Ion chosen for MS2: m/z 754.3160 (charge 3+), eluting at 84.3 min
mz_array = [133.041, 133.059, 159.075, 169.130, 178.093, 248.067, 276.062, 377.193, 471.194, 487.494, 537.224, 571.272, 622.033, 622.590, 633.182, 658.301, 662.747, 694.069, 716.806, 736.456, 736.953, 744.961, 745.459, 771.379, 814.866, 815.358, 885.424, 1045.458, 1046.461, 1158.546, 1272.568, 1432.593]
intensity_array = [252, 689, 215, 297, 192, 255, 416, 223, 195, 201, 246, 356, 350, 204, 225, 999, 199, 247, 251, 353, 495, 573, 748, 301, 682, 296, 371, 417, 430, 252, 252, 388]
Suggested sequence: DC(+57.02)QNDPVC(+57.02)NLC(+57.02)NISGHMAR
Probability correct: 99%
Elemental formula: C87H141N31O32S4
Monoisotopic mass: 2259.9242 Da
Error: +0.9 ppm
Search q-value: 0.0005
Observed mass: 2259.926 Da
Peak labels: 133.041 C(cam) immonium, 248.067 a_2+, 276.062 b_2+, 377.193 y_3+, 471.194 internal-PVC(+57.02)N, 571.272 y_5+, 633.182 b_5+, 658.301 y_6+, 716.806 y_12++, 771.379 y_7+, 814.866 y_14++, 885.424 y_8+, 1045.458 y_9+, 1046.461 y_9+ M+1, 1158.546 y_10+, 1272.568 y_11+, 1432.593 y_12+

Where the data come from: Conditions of this sample: organism: Nicotiana benthamiana. The peptides come from proteins digested with trypsin. Spectra were recorded on Orbitrap Exploris 480 using HCD fragmentation.